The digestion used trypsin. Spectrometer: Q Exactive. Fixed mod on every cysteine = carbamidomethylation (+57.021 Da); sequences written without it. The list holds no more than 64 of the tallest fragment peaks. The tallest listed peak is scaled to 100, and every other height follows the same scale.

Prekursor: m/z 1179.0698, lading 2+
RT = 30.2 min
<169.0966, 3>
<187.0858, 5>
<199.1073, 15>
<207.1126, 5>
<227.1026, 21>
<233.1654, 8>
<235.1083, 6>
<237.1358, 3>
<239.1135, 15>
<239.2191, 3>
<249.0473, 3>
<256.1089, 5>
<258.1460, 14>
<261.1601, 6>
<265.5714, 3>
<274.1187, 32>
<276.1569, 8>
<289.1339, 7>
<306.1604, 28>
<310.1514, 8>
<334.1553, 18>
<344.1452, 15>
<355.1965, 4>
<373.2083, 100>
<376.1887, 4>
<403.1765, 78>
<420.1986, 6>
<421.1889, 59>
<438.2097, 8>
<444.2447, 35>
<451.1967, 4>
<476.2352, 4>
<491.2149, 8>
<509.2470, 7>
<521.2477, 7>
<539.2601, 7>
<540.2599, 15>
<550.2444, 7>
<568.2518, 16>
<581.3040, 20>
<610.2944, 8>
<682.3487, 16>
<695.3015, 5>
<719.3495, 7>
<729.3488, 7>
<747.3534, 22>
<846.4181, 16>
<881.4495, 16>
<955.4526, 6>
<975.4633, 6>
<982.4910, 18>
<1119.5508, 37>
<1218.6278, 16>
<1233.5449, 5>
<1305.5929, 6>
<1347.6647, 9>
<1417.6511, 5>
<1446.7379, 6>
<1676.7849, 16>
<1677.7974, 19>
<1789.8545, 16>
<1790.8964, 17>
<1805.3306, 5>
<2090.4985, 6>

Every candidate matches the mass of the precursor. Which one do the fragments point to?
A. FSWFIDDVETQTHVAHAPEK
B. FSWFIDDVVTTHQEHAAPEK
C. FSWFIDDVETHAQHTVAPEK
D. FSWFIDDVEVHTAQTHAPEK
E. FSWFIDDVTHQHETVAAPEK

D.

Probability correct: 99%
Peak assignments:
internal-AP 169.0966
internal-PE-CO 199.1073
a2 207.1126
internal-PE 227.1026
internal-FI-CO 233.1654
b2 235.1083
internal-VH 237.1358
internal-HT 239.1135
internal-SW-H2O 256.1089
y2-H2O 258.1460
internal-FI 261.1601
internal-SW 274.1187
y2 276.1569
internal-WF-CO 306.1604
internal-HTA 310.1514
internal-WF 334.1553
internal-IDD 344.1452
y3-H2O 355.1965
y3 373.2083
internal-FID 376.1887
b3-H2O 403.1765
b3 421.1889
internal-HTAQ 438.2097
y4 444.2447
internal-FIDD 491.2149
a4 540.2599
b4-H2O 550.2444
b4 568.2518
y5 581.3040
y6 682.3487
y8 881.4495
y9 982.4910
y10 1119.5508
y11 1218.6278
y12 1347.6647
y13 1446.7379
y15 1676.7849
y15 isotope 1677.7974
y16 1789.8545